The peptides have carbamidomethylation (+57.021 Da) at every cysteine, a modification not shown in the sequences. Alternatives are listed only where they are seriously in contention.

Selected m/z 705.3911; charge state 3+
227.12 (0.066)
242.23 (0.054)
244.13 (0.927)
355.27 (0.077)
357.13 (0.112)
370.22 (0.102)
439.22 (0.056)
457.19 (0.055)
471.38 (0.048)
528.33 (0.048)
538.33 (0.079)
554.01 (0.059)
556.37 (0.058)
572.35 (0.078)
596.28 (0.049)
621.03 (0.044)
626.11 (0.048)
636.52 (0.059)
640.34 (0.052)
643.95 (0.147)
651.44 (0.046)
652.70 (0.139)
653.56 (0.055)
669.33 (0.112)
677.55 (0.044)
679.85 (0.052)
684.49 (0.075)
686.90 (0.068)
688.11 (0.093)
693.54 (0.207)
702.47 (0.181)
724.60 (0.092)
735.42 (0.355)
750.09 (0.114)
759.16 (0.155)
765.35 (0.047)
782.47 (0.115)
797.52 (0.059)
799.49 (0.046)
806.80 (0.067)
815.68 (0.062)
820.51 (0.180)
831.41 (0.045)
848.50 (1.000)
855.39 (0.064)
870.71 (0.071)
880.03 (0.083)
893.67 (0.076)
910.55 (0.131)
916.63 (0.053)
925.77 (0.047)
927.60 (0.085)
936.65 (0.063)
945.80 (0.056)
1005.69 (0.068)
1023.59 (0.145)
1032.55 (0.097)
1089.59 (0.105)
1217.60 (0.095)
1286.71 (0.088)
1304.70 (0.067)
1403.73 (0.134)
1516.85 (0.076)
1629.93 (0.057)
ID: SRNITYLPSGQSVLLQLPQ (99%)
Formula: C94H156N26O29
Taxon: Pogona vitticeps
Order taken from the database: S1-I4, P8-S9, L17-Q19
Explained peaks:
m/z 244.13: y2 or b2
m/z 357.13: y3
m/z 471.38: b4
m/z 572.35: b5
m/z 643.95: b12-H2O(2+)
m/z 652.70: b12(2+)
m/z 693.54: b13-H2O(2+)
m/z 702.47: b13(2+)
m/z 735.42: b6
m/z 750.09: b14-H2O(2+)
m/z 759.16: b14(2+)
m/z 815.68: b15(2+)
m/z 820.51: a7
m/z 831.41: b7-NH3
m/z 848.50: b7
m/z 1032.55: b9
m/z 1089.59: b10
m/z 1217.60: b11
m/z 1286.71: b12-H2O
m/z 1304.70: b12
m/z 1403.73: b13
m/z 1516.85: b14
m/z 1629.93: b15

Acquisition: The sample was sourced from Pogona vitticeps. The protein sample was treated with trypsin for digestion. Instrument for these spectra: Orbitrap Fusion Lumos. Expect fragment mass errors of up to 0.5 m/z.